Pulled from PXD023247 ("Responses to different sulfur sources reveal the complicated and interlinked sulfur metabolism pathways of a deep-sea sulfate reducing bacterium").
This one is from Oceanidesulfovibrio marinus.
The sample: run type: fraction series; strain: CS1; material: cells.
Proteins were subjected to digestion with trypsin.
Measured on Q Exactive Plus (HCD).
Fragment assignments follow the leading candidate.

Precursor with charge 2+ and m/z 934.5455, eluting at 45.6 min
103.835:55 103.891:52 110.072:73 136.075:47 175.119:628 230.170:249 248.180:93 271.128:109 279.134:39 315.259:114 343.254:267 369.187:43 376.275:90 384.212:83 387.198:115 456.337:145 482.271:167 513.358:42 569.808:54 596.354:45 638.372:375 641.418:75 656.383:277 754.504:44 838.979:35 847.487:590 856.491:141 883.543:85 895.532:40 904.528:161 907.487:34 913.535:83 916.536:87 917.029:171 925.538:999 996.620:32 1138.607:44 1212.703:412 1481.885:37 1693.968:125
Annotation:
* 175.119 = y(1) +R
* 387.198 = y(3) +PD
* 656.383 = y(5) +LR
* 343.254 = b(1) +(tmt)-I
* 456.337 = b(2) +I
* 513.358 = b(3) +G
* 641.418 = b(4) +Q
* 754.504 = b(5) +I
* 883.543 = b(6) +E
* 996.620 = b(7) +L
* 1212.703 = b(9) +TD
* 1481.885 = b(11) +LR
* 1693.968 = b(13) +PD
* 847.487 = b(13) 2+
* 369.187 = y(3)-H2O
* 638.372 = y(5)-H2O
* 838.979 = b(13)-NH3 2+
* 315.259 = a(1)
* 925.538 = precursor-H2O 2+
* 482.271 = DLRP internal
* 230.170 = tag ion
Proposed peptide: (tmt)-IIGQIELTDLRPDR
ID confidence: very high, 99%
Molecular formula: C79[13C]4H143N22[15N]O25; Theoretical neutral mass: 1867.0730 Da; Explained intensity: 76%; Bonds covered: 10 of 13; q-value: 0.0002; Neutral mass: 1867.076 Da; Residues whose order the peaks leave open: T8-D9, L10-R11, P12-D13